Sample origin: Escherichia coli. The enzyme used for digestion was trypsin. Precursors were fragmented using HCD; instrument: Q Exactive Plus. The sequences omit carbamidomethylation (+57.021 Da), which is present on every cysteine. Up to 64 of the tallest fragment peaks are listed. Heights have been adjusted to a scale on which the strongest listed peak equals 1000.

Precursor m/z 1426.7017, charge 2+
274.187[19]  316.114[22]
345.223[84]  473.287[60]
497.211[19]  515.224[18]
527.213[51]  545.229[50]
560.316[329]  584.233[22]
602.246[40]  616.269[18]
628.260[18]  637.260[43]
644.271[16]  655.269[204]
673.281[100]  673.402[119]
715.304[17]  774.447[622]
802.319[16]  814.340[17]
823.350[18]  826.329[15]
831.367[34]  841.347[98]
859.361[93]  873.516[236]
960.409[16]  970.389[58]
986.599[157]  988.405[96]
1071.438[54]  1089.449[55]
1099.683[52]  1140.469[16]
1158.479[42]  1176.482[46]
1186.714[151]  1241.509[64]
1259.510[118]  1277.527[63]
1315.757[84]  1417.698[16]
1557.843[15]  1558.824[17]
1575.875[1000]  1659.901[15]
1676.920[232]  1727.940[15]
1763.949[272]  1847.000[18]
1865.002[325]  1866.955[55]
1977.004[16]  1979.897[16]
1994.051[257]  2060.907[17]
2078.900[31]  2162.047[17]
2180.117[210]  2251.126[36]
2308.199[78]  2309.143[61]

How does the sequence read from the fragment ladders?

Precursor m/z = 1426.7017, charge = 2+, neutral mass = 2851.389 Da.

y series, read from the C-terminus, starting from water plus a proton (19.018):
y2 274.187: +255.169 = a gap that fits R + V (order open)
y3 345.223: +71.036 = A
y4 473.287: +128.064 = Q
y5 560.316: +87.029 = S
y6 673.402: +113.086 = L/I
y7 774.447: +101.045 = T
y8 873.516: +99.069 = V
y9 986.599: +113.083 = L/I
y10 1099.683: +113.084 = L/I
y11 1186.714: +87.031 = S
y12 1315.757: +129.043 = E
y14 1575.875: +260.118 = a gap that fits L/I + M(+15.99), or P + Y (order open)
y15 1676.920: +101.045 = T
y16 1763.949: +87.029 = S
y17 1865.002: +101.053 = T
y18 1994.051: +129.049 = E
y19 2180.117: +186.066 = W
The whole peptide (MH+) lies 672.28 above the last y ion, matching residues not identified by this step

Reading the b ions from the N-terminus, with a proton (1.007) as the start:
b? 545.229: +544.222 = residues not identified by this step
b? 602.246: +57.017 = G
b? 673.281: +71.035 = A
b? 859.361: +186.080 = W
b? 988.405: +129.044 = E
b? 1089.449: +101.044 = T
b? 1176.482: +87.033 = S
b? 1277.527: +101.045 = T
b? 1979.897: +702.370 = residues not identified by this step

Combined: [544.222 Da]GAWETST[260.118 Da]ESLLVTLSQA[255.169 Da]. These steps give only the mass of each gap. I and L are not distinguished.

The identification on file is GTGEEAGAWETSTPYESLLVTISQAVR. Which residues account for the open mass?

- GTGEEA: calculated 544.213, observed 544.222
- PY: calculated 260.116, observed 260.118
- VR: calculated 255.170, observed 255.169
Whole peptide: calculated 2851.388 Da, measured 2851.389.

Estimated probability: 99%
Ions assigned:
* 274.19 = y2+
* 345.22 = y3+
* 473.29 = y4+
* 560.32 = y5+
* 673.40 = y6+
* 774.45 = y7+
* 873.52 = y8+
* 986.60 = y9+
* 1099.68 = y10+
* 1186.71 = y11+
* 1315.76 = y12+
* 1575.88 = y14+
* 1676.92 = y15+
* 1763.95 = y16+
* 1865.00 = y17+
* 1994.05 = y18+
* 2180.12 = y19+
* 2308.20 = y21+
* 545.23 = b6+
* 602.25 = b7+
* 673.28 = b8+
* 859.36 = b9+
* 988.41 = b10+
* 1089.45 = b11+
* 1176.48 = b12+
* 1277.53 = b13+
* 1979.90 = b19+
* 1557.84 = y14-H2O+
* 1659.90 = y15-NH3+
* 1847.00 = y17-H2O+
* 1977.00 = y18-NH3+
* 527.21 = b6-H2O+
* 584.23 = b7-H2O+
* 655.27 = b8-H2O+
* 841.35 = b9-H2O+
* 970.39 = b10-H2O+
* 1071.44 = b11-H2O+
* 1158.48 = b12-H2O+
* 1259.51 = b13-H2O+
* 831.37 = a9+
* 960.41 = a10+
* 1417.70 = p-H2O++
* 316.11 = int GEE